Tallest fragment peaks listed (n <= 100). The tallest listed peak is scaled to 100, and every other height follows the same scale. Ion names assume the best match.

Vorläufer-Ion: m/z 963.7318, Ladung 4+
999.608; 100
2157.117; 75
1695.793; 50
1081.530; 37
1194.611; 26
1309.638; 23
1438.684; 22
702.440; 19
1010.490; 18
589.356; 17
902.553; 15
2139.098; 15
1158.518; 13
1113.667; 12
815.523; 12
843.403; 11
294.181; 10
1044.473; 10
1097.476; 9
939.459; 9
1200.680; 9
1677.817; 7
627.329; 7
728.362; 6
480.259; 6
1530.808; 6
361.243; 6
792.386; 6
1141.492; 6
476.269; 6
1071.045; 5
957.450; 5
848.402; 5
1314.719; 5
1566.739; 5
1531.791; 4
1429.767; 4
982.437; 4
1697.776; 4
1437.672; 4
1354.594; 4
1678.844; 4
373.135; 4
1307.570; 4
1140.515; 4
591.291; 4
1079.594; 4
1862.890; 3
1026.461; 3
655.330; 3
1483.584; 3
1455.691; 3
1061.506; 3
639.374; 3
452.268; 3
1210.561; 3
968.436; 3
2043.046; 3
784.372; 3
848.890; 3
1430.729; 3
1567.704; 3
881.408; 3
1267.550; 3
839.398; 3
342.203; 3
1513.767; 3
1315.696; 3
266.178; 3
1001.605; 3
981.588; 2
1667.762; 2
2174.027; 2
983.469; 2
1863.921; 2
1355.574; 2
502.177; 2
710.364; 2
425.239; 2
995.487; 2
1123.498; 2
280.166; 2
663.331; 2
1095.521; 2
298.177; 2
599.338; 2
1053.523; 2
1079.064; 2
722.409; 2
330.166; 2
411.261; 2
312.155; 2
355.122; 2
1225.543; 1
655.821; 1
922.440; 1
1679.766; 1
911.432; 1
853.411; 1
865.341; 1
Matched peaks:
m/z 361.243: y3 +TIK
m/z 476.269: y4 +D
m/z 589.356: y5 +L
m/z 702.440: y6 +I
m/z 815.523: y7 +L
m/z 902.553: y8 +S
m/z 999.608: y9 +P
m/z 1113.667: y10 +N
m/z 1200.680: y11 +S
m/z 1314.719: y12 +N
m/z 1429.767: y13 +D
m/z 1530.808: y14 +T
m/z 1863.921: y16 +WF
m/z 2157.117: y19 +PPV
m/z 1079.064: y19^2+
m/z 342.203: b3 +VLE
m/z 792.386: b7
m/z 939.459: b8 +F
m/z 1010.490: b9 +A
m/z 1081.530: b10 +A
m/z 1194.611: b11 +L
m/z 1309.638: b12 +D
m/z 655.330: b12^2+
m/z 1438.684: b13 +E
m/z 1566.739: b14 +Q
m/z 1695.793: b15 +E
m/z 848.402: b15^2+
m/z 981.588: y9-18
m/z 1513.767: y14-17
m/z 2043.046: y18-17
m/z 2139.098: y19-18
m/z 839.398: b15-18^2+
m/z 280.166: int(PSL-18)
m/z 294.181: int(PPV)
m/z 298.177: int(PSL)
m/z 312.155: int(LES-18)
m/z 330.166: int(LES)
m/z 355.122: int(DEQ-18)
m/z 373.135: int(DEQ)
m/z 411.261: int(PSLI)
m/z 480.259: int(PPVW)
m/z 502.177: int(DEQE)
m/z 627.329: int(PPVWF)
m/z 639.374: int(PSLILD)
Plausible peptides: {"VLESPHEFAALDEQEPPVWFTDNSNPSLILDTIK": "99%"}
Intensity explained: 74%; Organism: Sordaria macrospora; Residues the ladder does not order: V1-E3, S4-E7, P16-V18, W19-F20, T32-K34

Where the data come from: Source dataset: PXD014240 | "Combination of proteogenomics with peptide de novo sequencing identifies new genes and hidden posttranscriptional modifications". The biological source of the sample is Sordaria macrospora. Sample conditions: strain: R19027 (wild type); genotype: wild type; genome: PRJNA391581; material: mycelium; time: 7 days; medium: BMM liquid medium; method: trypsin digestion, pH 8. Protease used: trypsin.